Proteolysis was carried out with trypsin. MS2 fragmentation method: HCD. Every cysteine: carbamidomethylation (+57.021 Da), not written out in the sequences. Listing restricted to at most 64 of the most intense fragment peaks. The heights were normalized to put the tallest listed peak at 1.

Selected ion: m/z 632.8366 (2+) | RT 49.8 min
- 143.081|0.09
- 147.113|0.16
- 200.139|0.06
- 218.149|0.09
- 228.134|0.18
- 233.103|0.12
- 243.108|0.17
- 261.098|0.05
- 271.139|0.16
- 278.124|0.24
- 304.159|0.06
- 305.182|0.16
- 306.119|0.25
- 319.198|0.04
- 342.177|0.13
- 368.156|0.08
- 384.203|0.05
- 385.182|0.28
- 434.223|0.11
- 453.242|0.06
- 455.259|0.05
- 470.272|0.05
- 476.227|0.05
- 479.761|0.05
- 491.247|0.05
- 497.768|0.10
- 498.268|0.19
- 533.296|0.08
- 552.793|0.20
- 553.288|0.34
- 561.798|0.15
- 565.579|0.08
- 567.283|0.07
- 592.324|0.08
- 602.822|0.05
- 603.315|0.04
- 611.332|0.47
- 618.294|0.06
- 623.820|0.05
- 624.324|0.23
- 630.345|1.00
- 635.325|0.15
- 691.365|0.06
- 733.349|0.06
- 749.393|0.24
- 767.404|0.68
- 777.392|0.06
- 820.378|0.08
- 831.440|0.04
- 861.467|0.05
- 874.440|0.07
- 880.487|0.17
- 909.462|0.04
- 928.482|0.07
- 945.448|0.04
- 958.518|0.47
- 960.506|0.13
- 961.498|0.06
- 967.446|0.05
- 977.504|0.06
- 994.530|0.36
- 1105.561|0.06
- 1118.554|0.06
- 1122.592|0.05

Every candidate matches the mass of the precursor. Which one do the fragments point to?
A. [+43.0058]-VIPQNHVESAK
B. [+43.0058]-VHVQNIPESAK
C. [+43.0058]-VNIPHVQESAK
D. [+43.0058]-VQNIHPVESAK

Chosen: D ([+43.0058]-VQNIHPVESAK). b and y ions matched: 11 for A, 10 for B, 10 for C and 20 for D.

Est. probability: 0.99
Ions assigned: b1 (143.081), y1 (147.113), y2-H2O (200.139), y2 (218.149), internal NI (228.134), internal QN (243.108), b2 (271.139), y3 (305.182), b3-NH3 (368.156), y7^2 (384.203), b3 (385.182), y4 (434.223), a4 (470.272), y9^2 (497.768), b4 (498.268), y5 (533.296), y10-H2O^2 (552.793), y10-NH3^2 (553.288), y10^2 (561.798), b5-NH3 (618.294), prec-NH3^2 (624.324), y6 (630.345), b5 (635.325), y7-H2O (749.393), y7 (767.404), b7 (831.440), y8 (880.487), y9-NH3 (977.504), y9 (994.530), y10-NH3 (1105.561), b10 (1118.554), y10 (1122.592)